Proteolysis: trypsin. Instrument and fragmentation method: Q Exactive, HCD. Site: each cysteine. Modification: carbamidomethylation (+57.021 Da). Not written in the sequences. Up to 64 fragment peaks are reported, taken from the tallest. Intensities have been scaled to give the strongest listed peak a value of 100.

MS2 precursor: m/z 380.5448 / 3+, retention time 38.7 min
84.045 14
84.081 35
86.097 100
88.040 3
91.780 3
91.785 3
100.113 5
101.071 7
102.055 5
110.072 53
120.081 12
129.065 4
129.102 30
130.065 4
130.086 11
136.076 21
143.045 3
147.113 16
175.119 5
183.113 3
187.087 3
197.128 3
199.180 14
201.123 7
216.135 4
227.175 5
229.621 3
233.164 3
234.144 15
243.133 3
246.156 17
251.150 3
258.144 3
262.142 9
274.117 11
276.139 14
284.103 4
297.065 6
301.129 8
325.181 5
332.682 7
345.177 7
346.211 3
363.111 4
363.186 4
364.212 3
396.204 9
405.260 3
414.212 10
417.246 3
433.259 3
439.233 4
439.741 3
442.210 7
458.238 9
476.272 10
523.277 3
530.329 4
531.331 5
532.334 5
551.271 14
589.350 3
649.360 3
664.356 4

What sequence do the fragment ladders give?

In neutral form, the 3+ precursor at m/z 380.5448 has a mass of 1138.613 Da.

The y series goes from the C-terminus, and its starting value is water plus a proton (19.018):
y1 147.113: +128.095 = K
y2 234.144: +87.031 = S
y3 363.186: +129.042 = E
y4 476.272: +113.086 = L/I
y5 589.350: +113.078 = L/I
Mass difference, last y ion to MH+: 550.27 = residues left unassigned

Reading from the N-terminal end, the b series starts at a proton (1.007):
b2 301.129: +300.122 = a gap (could be H + Y, or N + W, in either order)
b3 414.212: +113.083 = L/I
b4 551.271: +137.059 = H
b5 664.356: +113.085 = L/I

Putting the steps together: <gap 300.122>LHLLESK. This is not a full sequence. I and L are not distinguished.

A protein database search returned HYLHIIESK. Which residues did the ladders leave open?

HY weighs 300.122, for the gap of 300.122.
Total: 1138.613 Da calculated, 1138.613 Da from the precursor.

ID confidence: firm, 99%
Explained peaks:
E-18 immonium 84.05
K-17 immonium 84.08
L/I immonium 86.10
E immonium 102.06
H immonium 110.07
y1-18 129.10
y1-17 130.09
Y immonium 136.08
y1 147.11
int(II-28) 199.18
y2-18 216.14
int(II) 227.18
y2 234.14
int(IE) 243.13
int(LH) 251.15
b4^2 276.14
b2 301.13
b5^2 332.68
y3-18 345.18
y3 363.19
b3-18 396.20
b3 414.21
y4 476.27
a4 523.28
b4 551.27
y5 589.35
b5 664.36